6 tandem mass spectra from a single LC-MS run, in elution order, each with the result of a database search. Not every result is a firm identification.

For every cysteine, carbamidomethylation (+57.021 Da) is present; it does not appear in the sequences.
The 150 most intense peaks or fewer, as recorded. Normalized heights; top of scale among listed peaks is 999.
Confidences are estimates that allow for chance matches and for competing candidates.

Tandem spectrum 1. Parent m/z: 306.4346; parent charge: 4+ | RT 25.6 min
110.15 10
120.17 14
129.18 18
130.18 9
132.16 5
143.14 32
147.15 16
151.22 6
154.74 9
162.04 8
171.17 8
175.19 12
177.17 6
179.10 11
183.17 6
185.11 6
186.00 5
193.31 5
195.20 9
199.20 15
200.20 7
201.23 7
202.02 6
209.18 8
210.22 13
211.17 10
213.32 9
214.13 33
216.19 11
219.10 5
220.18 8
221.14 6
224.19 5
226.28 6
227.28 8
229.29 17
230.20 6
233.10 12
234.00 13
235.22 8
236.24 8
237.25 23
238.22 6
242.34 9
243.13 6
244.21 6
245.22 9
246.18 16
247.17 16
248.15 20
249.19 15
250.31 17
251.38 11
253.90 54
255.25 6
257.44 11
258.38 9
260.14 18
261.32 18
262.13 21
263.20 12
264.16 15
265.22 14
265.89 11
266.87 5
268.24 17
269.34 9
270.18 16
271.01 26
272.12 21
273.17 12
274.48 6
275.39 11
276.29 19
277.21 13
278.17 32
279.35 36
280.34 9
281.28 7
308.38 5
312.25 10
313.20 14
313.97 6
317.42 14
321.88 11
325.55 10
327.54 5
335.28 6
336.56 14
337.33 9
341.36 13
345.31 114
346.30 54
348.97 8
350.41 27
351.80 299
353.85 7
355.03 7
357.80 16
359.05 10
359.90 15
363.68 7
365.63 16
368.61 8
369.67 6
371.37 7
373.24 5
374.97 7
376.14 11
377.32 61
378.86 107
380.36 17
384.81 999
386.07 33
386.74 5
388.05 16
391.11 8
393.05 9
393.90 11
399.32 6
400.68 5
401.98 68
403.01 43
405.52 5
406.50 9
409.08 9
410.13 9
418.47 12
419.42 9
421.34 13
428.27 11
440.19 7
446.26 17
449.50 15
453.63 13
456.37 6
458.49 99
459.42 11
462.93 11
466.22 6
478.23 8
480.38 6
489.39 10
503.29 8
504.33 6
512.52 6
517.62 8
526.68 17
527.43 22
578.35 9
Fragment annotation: y6++ at 345.31; y7++ at 401.98; y8++ at 458.49; y9+++ at 351.80; y10+++ at 384.81; y10-H2O+++ at 378.86; a2 at 143.14
Interpretation: AVHILDKEAVK
How sure: strong
Elemental formula: C55H95N15O16; Calculated monoisotopic mass: 1221.7081 Da; Mass error: +1.0 ppm; Explained intensity: 49%; Order not shown by the fragments: D6-K11

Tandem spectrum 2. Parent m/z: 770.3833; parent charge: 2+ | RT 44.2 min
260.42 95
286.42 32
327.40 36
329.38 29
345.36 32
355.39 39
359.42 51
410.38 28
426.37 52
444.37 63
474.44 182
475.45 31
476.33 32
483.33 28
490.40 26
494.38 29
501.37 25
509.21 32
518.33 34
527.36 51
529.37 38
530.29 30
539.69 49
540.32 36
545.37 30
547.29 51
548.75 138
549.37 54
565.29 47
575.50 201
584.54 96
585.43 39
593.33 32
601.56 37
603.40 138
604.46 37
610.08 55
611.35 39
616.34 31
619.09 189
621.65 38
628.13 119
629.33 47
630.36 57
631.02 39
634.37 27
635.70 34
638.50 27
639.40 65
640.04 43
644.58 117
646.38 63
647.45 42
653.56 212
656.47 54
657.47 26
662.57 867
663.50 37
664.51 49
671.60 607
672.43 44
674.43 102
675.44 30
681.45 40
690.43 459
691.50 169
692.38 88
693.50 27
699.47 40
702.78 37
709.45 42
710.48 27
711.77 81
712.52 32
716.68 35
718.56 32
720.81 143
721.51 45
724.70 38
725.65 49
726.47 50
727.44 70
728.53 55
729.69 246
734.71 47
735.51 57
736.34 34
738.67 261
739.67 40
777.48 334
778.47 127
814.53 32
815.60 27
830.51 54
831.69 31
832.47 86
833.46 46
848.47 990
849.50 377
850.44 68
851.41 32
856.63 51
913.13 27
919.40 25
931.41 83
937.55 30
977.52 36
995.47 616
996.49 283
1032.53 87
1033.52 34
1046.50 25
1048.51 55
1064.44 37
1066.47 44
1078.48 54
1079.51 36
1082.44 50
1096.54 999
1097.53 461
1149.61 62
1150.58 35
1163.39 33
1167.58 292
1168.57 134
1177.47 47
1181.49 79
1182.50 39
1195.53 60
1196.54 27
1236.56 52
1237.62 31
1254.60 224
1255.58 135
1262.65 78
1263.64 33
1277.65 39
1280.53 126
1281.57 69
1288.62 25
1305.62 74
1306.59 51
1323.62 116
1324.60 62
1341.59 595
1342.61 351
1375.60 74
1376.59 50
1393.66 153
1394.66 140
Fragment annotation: none made
Interpretation: no reliable match

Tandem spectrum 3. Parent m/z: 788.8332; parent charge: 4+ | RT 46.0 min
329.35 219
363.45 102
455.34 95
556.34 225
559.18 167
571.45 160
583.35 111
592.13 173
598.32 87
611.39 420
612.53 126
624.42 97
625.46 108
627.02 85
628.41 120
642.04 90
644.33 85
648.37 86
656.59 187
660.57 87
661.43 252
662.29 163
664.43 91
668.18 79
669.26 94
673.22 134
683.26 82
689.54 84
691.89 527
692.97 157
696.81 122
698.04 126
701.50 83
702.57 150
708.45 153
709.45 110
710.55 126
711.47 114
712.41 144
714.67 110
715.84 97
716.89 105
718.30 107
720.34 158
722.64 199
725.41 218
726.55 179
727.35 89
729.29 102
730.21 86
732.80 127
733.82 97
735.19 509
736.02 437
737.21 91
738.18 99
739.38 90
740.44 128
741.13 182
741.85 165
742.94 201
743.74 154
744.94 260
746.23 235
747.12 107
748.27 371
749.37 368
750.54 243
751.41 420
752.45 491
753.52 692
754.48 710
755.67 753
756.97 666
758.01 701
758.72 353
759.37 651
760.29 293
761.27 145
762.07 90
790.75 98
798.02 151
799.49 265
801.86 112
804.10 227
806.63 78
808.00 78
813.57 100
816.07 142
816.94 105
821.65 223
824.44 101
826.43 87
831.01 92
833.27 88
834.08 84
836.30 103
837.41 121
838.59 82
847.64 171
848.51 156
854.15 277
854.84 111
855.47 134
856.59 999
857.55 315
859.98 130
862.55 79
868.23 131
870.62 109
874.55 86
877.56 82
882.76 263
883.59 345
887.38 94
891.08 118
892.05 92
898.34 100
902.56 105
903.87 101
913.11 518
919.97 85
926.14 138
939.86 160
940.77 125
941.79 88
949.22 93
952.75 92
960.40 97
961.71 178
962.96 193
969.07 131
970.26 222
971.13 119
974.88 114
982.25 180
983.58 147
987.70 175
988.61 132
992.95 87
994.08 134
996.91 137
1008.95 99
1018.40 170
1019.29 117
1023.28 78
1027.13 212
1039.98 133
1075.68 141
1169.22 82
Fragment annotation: none made
Interpretation: no confident match

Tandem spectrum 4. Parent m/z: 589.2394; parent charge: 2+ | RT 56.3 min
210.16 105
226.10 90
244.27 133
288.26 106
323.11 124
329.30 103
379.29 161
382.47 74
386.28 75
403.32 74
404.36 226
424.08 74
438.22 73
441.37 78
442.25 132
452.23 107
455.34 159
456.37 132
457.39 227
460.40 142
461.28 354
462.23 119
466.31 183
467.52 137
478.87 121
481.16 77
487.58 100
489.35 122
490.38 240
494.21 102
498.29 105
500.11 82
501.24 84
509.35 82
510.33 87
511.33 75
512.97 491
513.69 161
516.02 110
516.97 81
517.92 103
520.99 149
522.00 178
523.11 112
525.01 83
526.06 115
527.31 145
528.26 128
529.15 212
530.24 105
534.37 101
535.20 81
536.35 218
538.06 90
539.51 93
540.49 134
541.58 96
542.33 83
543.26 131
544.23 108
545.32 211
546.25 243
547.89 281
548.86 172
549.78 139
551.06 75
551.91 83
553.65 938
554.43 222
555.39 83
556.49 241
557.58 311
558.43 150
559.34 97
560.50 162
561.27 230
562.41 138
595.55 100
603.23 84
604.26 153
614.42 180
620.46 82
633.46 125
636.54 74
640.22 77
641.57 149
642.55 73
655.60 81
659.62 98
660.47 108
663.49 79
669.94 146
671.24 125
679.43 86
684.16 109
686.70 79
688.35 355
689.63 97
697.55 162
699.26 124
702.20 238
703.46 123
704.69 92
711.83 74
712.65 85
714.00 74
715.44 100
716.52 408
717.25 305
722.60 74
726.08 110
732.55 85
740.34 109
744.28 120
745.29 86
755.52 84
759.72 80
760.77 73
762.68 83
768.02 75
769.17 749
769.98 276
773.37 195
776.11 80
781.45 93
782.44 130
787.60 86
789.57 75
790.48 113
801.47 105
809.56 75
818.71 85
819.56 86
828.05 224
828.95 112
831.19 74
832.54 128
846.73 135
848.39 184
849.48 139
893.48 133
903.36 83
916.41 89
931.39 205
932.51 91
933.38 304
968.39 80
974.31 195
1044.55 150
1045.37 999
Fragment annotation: none made
Interpretation: unknown

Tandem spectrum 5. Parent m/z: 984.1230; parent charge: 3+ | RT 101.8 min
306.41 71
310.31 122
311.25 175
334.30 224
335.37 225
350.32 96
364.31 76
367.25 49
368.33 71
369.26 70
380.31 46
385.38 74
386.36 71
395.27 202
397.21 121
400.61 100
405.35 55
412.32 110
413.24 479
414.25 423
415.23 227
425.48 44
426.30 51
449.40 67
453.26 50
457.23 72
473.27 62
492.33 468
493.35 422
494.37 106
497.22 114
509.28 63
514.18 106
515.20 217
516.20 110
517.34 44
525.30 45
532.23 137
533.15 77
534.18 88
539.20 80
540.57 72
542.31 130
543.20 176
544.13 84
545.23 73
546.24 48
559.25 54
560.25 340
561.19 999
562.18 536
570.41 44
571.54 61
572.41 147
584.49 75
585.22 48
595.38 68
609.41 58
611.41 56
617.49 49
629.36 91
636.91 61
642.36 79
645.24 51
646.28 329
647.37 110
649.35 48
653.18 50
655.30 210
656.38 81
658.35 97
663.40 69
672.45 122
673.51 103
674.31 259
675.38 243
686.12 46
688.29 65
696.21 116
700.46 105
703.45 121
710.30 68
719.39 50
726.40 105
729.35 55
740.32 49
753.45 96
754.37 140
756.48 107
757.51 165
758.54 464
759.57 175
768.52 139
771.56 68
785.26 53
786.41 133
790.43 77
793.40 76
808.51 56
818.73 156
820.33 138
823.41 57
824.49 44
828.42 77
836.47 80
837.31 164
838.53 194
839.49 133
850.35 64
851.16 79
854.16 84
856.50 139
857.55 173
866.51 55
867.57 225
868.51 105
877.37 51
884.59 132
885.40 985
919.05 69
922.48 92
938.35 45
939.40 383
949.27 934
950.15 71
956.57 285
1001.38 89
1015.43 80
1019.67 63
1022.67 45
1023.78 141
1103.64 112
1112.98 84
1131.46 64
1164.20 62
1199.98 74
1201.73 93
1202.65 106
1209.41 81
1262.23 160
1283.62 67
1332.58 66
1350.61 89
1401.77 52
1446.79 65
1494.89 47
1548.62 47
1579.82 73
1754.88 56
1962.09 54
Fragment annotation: none made
Interpretation: no reliable match

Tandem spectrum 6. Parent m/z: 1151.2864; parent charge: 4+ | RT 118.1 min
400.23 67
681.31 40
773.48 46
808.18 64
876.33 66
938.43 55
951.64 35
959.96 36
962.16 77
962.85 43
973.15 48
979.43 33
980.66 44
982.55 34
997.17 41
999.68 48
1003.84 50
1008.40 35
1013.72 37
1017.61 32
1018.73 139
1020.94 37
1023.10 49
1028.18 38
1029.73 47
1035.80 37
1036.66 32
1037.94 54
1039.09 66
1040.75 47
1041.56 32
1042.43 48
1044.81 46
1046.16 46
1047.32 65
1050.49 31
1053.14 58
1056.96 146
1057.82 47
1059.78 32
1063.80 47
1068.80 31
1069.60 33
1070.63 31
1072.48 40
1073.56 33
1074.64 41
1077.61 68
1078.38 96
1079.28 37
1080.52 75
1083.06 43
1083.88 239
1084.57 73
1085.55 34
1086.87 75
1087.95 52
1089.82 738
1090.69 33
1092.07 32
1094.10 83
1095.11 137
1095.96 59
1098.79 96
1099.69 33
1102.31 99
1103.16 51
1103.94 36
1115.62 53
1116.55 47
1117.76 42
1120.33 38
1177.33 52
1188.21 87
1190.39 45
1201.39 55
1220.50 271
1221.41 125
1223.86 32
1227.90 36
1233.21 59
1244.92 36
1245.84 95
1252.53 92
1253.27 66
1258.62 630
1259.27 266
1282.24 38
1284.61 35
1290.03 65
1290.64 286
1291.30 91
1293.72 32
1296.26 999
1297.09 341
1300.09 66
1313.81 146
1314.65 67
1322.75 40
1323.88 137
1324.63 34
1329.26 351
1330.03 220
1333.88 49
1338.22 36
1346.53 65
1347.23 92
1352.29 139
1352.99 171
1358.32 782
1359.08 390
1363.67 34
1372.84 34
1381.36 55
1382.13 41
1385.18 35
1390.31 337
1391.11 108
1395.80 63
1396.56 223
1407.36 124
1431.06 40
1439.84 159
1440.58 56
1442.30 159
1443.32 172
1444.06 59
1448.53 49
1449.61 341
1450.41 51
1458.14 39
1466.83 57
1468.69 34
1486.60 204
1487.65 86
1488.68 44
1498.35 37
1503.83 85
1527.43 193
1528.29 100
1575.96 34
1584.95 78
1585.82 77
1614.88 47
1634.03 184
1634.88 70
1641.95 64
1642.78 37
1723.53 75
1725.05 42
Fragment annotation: y6 at 773.48; y8 at 1017.61; y10 at 1290.64; y12 at 1486.60; y13 at 1614.88; y21++ at 1313.81; y23++ at 1442.30; y25++ at 1527.43; y25+++ at 1018.73; y26+++ at 1056.96; y27+++ at 1095.11; y30+++ at 1220.50; y31+++ at 1258.62; y32+++ at 1296.26; y33+++ at 1329.26; y34+++ or b34+++ at 1358.32; y12 iso1 at 1487.65
Interpretation: EQCLSVLNNVYNDGIAWHDVACYHEKPVICEDNEELLR
How sure: strong
Elemental formula: C198H301N55O66S3; Calculated monoisotopic mass: 4601.1050 Da; Mass error: +2.5 ppm; Explained intensity: 31%; Order not shown by the fragments: E1-S5, N9-Y11, G14-I15, A16-W17, H18-E25, P27-V28, I29-C30, E31-D32, N33-R38

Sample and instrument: This one is from Drosophila melanogaster. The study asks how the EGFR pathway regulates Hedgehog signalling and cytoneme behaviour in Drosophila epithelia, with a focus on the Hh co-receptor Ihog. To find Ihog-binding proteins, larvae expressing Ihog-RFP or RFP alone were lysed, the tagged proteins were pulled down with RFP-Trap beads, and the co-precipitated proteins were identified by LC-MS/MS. Sample details: material: whole larvae; genotype: act-Gal4, Gal80ts > UAS-Ihog-RFP; treatment: RFP-Trap pull-down of Ihog-RFP; time: 18 h transgene expression; extract: RFP-Trap immunoprecipitate. The digest was prepared with trypsin. Mass spectrometer: LTQ Orbitrap Velos. Fragmentation method: CID. Fragments were measured at unit resolution, so match them within 0.5 m/z.